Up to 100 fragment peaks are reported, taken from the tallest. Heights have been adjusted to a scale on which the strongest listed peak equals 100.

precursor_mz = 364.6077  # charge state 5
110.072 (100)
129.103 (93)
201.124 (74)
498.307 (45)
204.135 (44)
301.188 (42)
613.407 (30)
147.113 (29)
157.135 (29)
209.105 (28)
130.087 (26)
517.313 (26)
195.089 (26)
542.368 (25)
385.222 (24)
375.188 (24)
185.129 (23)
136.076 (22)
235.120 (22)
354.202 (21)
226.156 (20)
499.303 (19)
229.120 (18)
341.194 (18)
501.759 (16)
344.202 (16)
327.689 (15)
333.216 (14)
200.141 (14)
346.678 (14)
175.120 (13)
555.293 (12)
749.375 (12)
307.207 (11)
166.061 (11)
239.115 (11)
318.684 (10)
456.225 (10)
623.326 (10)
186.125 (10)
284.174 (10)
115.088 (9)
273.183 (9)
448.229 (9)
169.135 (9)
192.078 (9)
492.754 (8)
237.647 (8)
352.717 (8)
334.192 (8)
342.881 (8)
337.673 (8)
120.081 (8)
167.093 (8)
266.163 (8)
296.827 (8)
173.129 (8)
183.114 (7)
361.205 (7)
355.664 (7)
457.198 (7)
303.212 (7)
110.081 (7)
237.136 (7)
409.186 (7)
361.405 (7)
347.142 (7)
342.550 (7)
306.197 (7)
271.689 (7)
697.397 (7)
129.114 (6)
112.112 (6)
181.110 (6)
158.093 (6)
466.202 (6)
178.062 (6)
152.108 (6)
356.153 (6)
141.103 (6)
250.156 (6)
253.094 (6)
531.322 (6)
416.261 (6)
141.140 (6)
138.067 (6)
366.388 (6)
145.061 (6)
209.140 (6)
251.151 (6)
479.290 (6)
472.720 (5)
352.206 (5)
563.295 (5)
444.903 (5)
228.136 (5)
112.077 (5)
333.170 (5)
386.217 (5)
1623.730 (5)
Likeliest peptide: KKPHVNIGT(-h2o)IGHVDHGK (confidence 85%); else something else (confidence 15%)
PTMs: dehydration on T9
Precursor mass error: +0.5 ppm
Intensity explained: 35%
Bonds covered: 11 of 16
Observed mass: 1818.002 Da
Annotation: 110.072 -> Imm-H, 129.103 -> b2 2+, 130.087 -> y1-NH3, 147.113 -> y1, 186.125 -> y2-H2O, 204.135 -> y2, 237.647 -> b4-NH3 2+, 334.192 -> internal PHV, 337.673 -> y6-H2O 2+, 341.194 -> y3, 344.202 -> b6-NH3 2+, 346.678 -> y6 2+, 352.717 -> b6 2+, 361.205 -> precursor-NH3 5+, 361.405 -> precursor-NH3 5+ isotope, 375.188 -> y7 2+, 409.186 -> internal GHVD, 448.229 -> internal PHVN, 456.225 -> y4, 479.290 -> b9 2+, 492.754 -> y10-H2O 2+, 501.759 -> y10 2+, 555.293 -> y5, 749.375 -> y7

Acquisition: Proteins were proteolysed with trypsin. Ions fragmented via HCD.